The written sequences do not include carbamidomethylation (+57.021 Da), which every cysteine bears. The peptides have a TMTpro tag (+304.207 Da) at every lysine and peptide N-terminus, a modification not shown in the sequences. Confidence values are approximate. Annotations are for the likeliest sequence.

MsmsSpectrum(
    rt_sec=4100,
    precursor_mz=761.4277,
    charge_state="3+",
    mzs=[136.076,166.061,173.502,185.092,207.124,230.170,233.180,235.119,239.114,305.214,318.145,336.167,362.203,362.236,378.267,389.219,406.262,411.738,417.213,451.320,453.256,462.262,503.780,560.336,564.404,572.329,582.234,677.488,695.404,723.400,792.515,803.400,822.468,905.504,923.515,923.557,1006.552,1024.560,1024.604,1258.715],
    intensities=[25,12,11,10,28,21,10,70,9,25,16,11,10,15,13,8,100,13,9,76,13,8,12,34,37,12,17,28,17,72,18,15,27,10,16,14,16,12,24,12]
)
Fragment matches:
451.32 → y(1)
564.40 → y(2)
677.49 → y(3)
792.52 → y(4)
923.56 → y(5)
1024.60 → y(6)
1258.72 → y(8)
406.26 → b(1)
560.34 → b(3)
723.40 → b(4)
822.47 → b(5)
923.52 → b(6)
1024.56 → b(7)
803.40 → b(12)^2
572.33 → y(7)-H2O^2
905.50 → b(6)-H2O
1006.55 → b(7)-H2O
378.27 → a(1)
695.40 → a(4)
207.12 → PH-CO internal
235.12 → PH internal
239.11 → HT internal
318.15 → PGY internal
336.17 → TPH internal
417.21 → PGYV internal
582.23 → PHTMD internal
136.08 → imm. Y
305.21 → tag ion
Proposed sequence: TPGYVTTPHTMDLLK (almost certain, 99%)
Modifications: only the fixed ones | Error: -1.1 ppm | Explained intensity: 84% | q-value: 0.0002 | Observed mass: 2281.261 Da

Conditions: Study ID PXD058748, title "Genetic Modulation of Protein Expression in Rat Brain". Sample: Rattus norvegicus. Sample details: material: whole brain. Digestion enzyme: trypsin. Recorded with HCD fragmentation (instrument: Orbitrap Fusion).